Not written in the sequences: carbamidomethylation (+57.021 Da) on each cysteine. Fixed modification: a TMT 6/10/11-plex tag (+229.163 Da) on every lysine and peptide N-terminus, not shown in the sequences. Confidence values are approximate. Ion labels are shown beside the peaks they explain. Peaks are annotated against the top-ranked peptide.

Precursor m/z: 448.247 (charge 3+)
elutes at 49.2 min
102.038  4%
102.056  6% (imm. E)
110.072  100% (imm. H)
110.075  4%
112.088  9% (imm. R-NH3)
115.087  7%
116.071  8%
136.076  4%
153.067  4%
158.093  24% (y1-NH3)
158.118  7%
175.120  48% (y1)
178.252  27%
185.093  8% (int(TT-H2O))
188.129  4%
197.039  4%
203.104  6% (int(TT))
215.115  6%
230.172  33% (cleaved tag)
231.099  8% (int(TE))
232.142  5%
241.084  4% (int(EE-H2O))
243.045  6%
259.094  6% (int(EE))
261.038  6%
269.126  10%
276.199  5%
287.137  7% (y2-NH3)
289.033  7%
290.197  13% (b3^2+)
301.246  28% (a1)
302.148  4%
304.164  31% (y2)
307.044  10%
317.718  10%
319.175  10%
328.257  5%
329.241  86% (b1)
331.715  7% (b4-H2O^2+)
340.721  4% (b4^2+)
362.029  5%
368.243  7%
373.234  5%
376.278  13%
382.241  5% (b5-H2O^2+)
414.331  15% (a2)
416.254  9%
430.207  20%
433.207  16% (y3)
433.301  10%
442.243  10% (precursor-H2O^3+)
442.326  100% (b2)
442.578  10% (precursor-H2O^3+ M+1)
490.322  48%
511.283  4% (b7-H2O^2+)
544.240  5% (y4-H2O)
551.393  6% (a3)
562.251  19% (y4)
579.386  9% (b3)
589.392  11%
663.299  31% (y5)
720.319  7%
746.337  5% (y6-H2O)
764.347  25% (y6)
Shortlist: {"VIHTTEEER": 0.99}
Elemental formula: C54[13C]4H96N15[15N]O20
Monoisotopic mass: 1341.7091 Da
Bonds covered: 8 of 8
Source protein: ABC transporter related (Dhaf_4261, B8FUJ6)
Residues: 299-307

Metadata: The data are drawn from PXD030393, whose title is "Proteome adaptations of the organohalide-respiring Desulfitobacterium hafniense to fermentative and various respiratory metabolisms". The specimen is from Desulfitobacterium hafniense DCB-2. Experimental condition: strain: DCB-2; material: cells; extract: OFF-Gel peptide fraction; fraction: 02. Digested with trypsin. Setup: Orbitrap Fusion Lumos, HCD.